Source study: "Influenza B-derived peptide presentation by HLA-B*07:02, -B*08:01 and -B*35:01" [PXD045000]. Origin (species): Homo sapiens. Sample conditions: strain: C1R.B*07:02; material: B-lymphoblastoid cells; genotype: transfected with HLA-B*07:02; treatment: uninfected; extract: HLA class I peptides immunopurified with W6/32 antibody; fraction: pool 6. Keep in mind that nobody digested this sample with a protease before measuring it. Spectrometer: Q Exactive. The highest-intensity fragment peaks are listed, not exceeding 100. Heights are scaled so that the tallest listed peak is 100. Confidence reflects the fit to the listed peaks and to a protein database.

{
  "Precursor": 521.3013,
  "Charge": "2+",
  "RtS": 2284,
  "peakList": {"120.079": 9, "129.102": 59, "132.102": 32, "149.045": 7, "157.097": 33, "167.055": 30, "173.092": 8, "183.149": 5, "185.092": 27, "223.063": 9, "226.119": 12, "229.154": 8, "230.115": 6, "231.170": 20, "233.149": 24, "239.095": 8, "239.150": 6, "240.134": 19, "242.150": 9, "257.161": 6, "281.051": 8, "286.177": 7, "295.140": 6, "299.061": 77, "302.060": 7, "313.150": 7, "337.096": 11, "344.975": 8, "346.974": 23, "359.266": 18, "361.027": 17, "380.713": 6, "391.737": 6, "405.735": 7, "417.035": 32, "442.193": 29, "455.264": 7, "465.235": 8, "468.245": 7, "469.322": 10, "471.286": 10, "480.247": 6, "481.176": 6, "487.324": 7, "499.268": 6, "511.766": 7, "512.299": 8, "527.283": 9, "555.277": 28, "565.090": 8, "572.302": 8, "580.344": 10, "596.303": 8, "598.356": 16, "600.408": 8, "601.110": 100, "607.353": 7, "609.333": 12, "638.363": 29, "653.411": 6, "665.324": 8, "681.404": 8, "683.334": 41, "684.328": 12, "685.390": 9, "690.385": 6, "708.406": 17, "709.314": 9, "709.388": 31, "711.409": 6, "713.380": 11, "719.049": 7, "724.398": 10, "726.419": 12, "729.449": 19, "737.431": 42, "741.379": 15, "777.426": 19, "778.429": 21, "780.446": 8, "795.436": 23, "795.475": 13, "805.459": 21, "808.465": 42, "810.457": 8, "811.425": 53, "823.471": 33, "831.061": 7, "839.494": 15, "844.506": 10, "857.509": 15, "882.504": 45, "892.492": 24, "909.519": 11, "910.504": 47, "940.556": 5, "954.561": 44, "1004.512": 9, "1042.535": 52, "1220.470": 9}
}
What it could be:
1) SPQELQKVL 0.99
Formula: C46H80N12O15; Monoisotopic mass: 1040.5866 Da; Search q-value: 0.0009; From protein: Armadillo repeat-containing X-linked protein 3 (ARMCX3, Q9UH62); Protein's organism: Homo sapiens; Observed mass: 1040.588 Da; Order taken from the database: none
Peak annotations: 811.425 b7, 910.504 b8, 882.504 a8, 954.561 y8, 683.334 b6, 157.097 a2, 132.102 y1, 442.193 b4, 555.277 b5, 185.092 b2, 892.492 b8-H2O, 231.170 y2, 729.449 y6, 359.266 y3, 839.494 y7-H2O, 857.509 y7, 724.398 int(PQELQK), 527.283 a5, 512.299 precursor-H2O++, 596.303 int(PQELQ), 665.324 b6-H2O, 600.408 y5, 313.150 b3, 468.245 int(PQEL), 487.324 y4, 295.140 b3-H2O